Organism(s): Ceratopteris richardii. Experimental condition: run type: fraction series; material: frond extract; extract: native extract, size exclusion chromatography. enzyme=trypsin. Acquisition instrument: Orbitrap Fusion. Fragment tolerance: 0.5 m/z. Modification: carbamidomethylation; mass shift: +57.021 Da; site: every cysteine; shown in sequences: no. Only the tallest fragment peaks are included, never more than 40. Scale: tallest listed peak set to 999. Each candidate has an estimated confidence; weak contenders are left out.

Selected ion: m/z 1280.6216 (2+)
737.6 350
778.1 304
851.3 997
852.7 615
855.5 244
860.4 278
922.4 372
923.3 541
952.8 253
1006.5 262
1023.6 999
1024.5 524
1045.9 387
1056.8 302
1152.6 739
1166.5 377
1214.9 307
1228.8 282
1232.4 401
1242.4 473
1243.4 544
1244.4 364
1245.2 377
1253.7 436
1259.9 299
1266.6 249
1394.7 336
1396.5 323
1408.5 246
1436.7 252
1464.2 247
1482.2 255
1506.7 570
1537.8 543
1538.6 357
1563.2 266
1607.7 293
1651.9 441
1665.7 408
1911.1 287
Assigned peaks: [(737.6, "y7"), (851.3, "y8"), (922.4, "y9"), (1006.5, "y10-NH3"), (1023.6, "y10"), (1024.5, "y10 iso1"), (1152.6, "y11"), (1166.5, "b10"), (1394.7, "y13"), (1408.5, "b12"), (1537.8, "b13"), (1538.6, "b13 iso1"), (1651.9, "y15"), (1911.1, "b17")]
Ranking:
1) LAYVALDYEQELETANSSSSLEK	90%
Molecular formula: C111H174N26O43
Monoisotopic mass: 2559.2228 Da
Intensity explained: 42%
Bond coverage: 8 of 22
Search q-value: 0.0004
Precursor neutral mass: 2559.229 Da